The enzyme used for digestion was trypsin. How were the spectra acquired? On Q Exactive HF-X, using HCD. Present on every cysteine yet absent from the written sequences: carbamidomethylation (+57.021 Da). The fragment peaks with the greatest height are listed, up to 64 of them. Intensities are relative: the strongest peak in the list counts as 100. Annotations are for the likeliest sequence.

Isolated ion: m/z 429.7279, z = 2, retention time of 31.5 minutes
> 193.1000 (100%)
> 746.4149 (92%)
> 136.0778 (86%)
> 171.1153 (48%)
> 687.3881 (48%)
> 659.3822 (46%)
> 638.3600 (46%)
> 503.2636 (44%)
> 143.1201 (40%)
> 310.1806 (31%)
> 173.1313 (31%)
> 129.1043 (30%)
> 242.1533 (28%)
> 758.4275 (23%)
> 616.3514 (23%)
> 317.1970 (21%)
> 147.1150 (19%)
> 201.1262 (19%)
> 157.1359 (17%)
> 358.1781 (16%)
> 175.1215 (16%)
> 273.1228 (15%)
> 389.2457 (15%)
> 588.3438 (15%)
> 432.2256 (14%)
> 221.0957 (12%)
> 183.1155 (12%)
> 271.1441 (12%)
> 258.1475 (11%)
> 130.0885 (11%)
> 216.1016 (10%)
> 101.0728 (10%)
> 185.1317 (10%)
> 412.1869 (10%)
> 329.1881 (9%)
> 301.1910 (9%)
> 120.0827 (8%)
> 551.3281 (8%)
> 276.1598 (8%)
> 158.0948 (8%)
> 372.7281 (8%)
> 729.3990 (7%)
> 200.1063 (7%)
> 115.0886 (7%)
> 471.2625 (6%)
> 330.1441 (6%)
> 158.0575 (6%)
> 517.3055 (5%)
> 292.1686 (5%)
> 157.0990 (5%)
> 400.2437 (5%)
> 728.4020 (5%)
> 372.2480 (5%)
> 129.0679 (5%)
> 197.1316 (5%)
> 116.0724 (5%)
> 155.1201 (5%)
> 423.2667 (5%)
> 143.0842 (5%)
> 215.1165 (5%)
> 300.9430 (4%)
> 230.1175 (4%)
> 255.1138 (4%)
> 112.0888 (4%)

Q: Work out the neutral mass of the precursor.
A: 857.441 Da. Working: subtract the proton mass 1.00728 from the m/z, then multiply by 2.

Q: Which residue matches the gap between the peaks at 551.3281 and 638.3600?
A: Gap 87.0319: serine (S), residue mass 87.0320.

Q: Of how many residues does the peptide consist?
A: 8 amino acid residues.

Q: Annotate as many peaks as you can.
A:
m/z 147.1150: y1 +K
m/z 310.1806: y2 +Y
m/z 423.2667: y3 +I
m/z 551.3281: y5 +GA
m/z 638.3600: y6 +S
m/z 221.0957: b2 +GY
m/z 129.1043: y1-H2O
m/z 130.0885: y1-NH3
m/z 292.1686: y2-H2O
m/z 193.1000: a2
m/z 216.1016: internal SGA
m/z 242.1533: internal GAI
m/z 329.1881: internal SGAI
m/z 136.0778: imm Y

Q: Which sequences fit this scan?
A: GYSGAIYK, near certain, 99%

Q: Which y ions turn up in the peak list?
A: y1, y2, y3, y5 and y6.